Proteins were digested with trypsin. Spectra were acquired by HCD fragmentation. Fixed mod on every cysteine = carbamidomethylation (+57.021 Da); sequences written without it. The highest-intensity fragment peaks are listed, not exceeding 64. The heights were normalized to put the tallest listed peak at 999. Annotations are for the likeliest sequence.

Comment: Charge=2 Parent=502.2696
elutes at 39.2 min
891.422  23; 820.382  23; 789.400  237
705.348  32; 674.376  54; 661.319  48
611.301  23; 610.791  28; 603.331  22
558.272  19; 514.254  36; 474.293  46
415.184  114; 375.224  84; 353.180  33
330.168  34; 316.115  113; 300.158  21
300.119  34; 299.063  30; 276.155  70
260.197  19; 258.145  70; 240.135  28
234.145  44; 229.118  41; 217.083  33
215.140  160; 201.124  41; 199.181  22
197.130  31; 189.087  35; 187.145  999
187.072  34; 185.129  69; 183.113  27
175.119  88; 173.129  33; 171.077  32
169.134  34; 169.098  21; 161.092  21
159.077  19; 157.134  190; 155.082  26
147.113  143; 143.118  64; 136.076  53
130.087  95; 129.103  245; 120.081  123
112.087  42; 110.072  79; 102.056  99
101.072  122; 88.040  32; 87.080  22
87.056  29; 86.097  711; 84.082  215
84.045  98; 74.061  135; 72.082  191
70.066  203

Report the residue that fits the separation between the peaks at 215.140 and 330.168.
The separation is 115.028, consistent with aspartate (D) at residue mass 115.027.

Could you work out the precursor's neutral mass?
(m/z − 1.00728) × 2 = 1002.525 Da.

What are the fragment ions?
147.11 y1 +K, 276.16 y2 +E, 375.22 y3 +V, 474.29 y4 +V, 603.33 y5 +E, 674.38 y6 +A, 789.40 y7 +D, 215.14 b2 +TL, 330.17 b3 +D, 129.10 y1-H2O, 130.09 y1-NH3, 258.15 y2-H2O, 197.13 b2-H2O, 611.30 b6-H2O, 74.06 a1, 187.15 a2, 159.08 int DA-CO, 187.07 int DA, 201.12 int LD-CO, 229.12 int LD, 300.16 int LDA, 316.12 int DAE, 415.18 int DAEV, 72.08 Imm-V, 84.05 Imm-E-H2O, 84.08 Imm-K-NH3, 86.10 Imm-L/I, 88.04 Imm-D, 102.06 Imm-E

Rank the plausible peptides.
1. TLDAEVVEK 99%

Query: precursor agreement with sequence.
Theoretical m/z = 502.2689, thus error = +1.3 ppm.

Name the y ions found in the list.
y1, y2, y3, y4, y5, y6 and y7.